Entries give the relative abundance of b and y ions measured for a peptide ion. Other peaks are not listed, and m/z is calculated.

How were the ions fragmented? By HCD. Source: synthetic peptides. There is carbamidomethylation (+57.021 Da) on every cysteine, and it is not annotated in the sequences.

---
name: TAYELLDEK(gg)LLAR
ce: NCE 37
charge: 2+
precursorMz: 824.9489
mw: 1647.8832
peakList:
  173.092: 22  # b2
  175.119: 18  # y1
  246.156: 16  # y2
  336.155: 19  # b3
  359.240: 16  # y3
  465.198: 14  # b4
  472.324: 15  # y4
  578.282: 3  # b5
  714.462: 21  # y5
  843.505: 53  # y6
  958.532: 100  # y7
  1071.616: 95  # y8
  1184.700: 64  # y9
  1313.742: 35  # y10
  1476.806: 14  # y11

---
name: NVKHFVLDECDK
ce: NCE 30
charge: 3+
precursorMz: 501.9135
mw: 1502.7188
peakList:
  147.113: 9  # y1
  214.119: 3  # b2
  240.140: 3  # b4^2+
  262.140: 8  # y2
  313.674: 10  # b5^2+
  333.624: 2  # y5^2+
  342.214: 4  # b3
  363.208: 14  # b6^2+
  390.166: 6  # y6^2+
  419.750: 3  # b7^2+
  422.170: 19  # y3
  477.264: 3  # b8^2+
  479.272: 33  # b4
  541.785: 1  # b9^2+
  551.213: 31  # y4
  581.763: 25  # y9^2+
  626.341: 24  # b5
  645.811: 3  # y10^2+
  666.240: 82  # y5
  695.345: 17  # y11^2+
  725.409: 14  # b6
  779.324: 100  # y6
  838.493: 1  # b7
  878.392: 20  # y7
  1025.461: 12  # y8
  1162.520: 4  # y9

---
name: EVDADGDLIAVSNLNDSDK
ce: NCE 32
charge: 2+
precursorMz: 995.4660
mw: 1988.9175
peakList:
  147.113: 4  # y1
  229.118: 9  # b2
  262.140: 5  # y2
  344.145: 10  # b3
  349.172: 14  # y3
  415.182: 6  # b4
  464.199: 14  # y4
  496.238: 1  # y9^2+
  530.209: 7  # b5
  578.242: 28  # y5
  587.231: 14  # b6
  691.326: 17  # y6
  702.258: 15  # b7
  805.369: 17  # y7
  815.342: 13  # b8
  892.401: 83  # y8
  928.426: 3  # b9
  991.469: 39  # y9
  999.463: 3  # b10
  1062.506: 100  # y10
  1175.590: 40  # y11
  1288.674: 13  # y12
  1403.701: 5  # y13
  1460.723: 10  # y14
  1575.750: 7  # y15
  1646.787: 2  # y16
  1761.814: 2  # y17

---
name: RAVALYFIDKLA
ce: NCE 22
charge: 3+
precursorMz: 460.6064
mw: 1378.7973
peakList:
  203.139: 2  # y2
  256.171: 2  # b5^2+
  280.176: 11  # y5^2+
  331.234: 5  # y3
  337.703: 5  # b6^2+
  353.710: 28  # y6^2+
  398.251: 24  # b4
  411.237: 5  # b7^2+
  435.242: 10  # y7^2+
  446.261: 32  # y4
  511.335: 100  # b5
  559.345: 56  # y5
  576.837: 2  # y10^2+
  589.340: 2  # b10^2+
  645.882: 9  # b11^2+
  674.398: 88  # b6
  706.413: 60  # y6
  821.467: 23  # b7
  869.477: 10  # y7
  934.551: 3  # b8
  1049.578: 3  # b9

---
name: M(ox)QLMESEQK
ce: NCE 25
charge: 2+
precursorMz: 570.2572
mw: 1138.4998
peakList:
  147.113: 12  # y1
  275.171: 16  # y2
  276.101: 72  # b2
  389.185: 59  # b3
  404.214: 3  # y3
  491.246: 31  # y4
  520.226: 12  # b4
  620.289: 41  # y5
  649.268: 9  # b5
  751.329: 97  # y6
  864.413: 100  # y7
  992.472: 9  # y8